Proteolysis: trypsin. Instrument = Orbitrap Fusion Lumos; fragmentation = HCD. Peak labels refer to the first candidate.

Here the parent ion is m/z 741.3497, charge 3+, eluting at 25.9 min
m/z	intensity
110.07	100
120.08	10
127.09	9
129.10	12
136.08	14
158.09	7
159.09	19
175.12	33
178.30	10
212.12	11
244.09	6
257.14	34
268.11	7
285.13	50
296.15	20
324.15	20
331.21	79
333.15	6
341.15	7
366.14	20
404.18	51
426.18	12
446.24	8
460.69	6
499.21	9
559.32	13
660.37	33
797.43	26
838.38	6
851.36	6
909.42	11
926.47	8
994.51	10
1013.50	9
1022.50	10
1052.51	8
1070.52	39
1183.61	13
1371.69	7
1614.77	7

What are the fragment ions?
175.12 y1 +R | 331.21 y3 +GV | 446.24 y4 +D | 559.32 y5 +I | 660.37 y6 +T | 797.43 y7 +H | 926.47 y8 +E | 1013.50 y9 +S | 1070.52 y10 +G | 1183.61 y11 +L | 1371.69 y13 +ST | 1614.77 y16 +GAD | 285.13 b2 +HF | 333.15 b5++ +HWG | 851.36 b7 +AD | 426.18 b7++ | 158.09 y1-NH3 | 1052.51 y10-H2O | 404.18 b3-H2O | 324.15 b5-H2O++ | 460.69 b8-H2O++ | 257.14 a2 | 244.09 int. GAD | 110.07 immonium H | 120.08 immonium F | 159.09 immonium W

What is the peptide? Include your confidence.
1. HFHWGADSTLGSEHTIDGVR (prob. 0.99)

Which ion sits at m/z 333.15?
The ion b5++ accounts for m/z 333.15: the first 5 residues (HFHWG), charge 2+.

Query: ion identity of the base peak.
It is immonium H at m/z 110.07: the immonium ion of histidine.